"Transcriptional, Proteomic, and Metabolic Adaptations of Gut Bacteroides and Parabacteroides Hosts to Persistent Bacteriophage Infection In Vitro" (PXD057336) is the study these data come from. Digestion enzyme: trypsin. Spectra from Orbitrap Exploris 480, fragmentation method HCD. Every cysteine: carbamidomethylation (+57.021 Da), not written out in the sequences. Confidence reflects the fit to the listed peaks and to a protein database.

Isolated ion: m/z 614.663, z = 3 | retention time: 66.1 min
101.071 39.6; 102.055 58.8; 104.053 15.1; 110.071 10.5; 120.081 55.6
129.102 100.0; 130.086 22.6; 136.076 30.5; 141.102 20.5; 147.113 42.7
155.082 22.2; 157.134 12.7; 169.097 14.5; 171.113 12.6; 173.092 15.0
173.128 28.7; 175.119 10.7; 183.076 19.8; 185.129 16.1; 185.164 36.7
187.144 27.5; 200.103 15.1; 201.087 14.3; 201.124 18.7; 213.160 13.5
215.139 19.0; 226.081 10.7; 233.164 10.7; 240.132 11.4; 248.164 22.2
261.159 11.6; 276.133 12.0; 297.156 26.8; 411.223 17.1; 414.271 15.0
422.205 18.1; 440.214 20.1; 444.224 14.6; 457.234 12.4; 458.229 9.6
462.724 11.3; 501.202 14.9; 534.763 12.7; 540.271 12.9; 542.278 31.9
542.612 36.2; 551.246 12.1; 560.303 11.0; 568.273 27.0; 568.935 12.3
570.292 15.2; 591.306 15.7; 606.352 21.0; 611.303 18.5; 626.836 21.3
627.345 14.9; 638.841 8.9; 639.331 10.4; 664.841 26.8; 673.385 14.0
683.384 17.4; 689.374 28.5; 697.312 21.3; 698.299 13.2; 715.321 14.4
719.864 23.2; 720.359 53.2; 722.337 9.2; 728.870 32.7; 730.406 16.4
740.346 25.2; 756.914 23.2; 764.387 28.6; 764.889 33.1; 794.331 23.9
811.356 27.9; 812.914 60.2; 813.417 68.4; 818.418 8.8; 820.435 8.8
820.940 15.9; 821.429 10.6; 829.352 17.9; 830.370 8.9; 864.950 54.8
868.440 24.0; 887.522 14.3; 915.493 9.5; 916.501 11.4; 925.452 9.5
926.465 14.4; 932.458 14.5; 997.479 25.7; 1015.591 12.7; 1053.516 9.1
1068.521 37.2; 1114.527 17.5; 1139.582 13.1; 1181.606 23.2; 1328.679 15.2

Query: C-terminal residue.
The residue is lysine (K).

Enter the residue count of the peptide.
Its length is 16 residues.

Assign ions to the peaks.
immonium E = 102.055, immonium H = 110.071, immonium F = 120.081, y1-H2O+ = 129.102, y1-NH3+ = 130.086, y1+ = 147.113, a2+ = 187.144, b2+ = 215.139, y10++ = 570.292, y11++ = 626.836, y12++ = 683.384, y13++ = 756.914, y15++ = 864.950, y8+ = 915.493, y10+ = 1139.582

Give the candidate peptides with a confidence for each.
ITDFILSHIERPSGEK
Probability correct: 0.99
Further peaks fit a co-eluting peptide: EAKEQENPAQFLAEKEAEYTK (4+), giving b2+ = 201.087, y3+ = 411.223, b4+ = 458.229, y4+ = 540.271, y5+ = 611.303, y6+ = 740.346, y7+ = 868.440, y8+ = 997.479, y9+ = 1068.521, y10+ = 1181.606, y11+ = 1328.679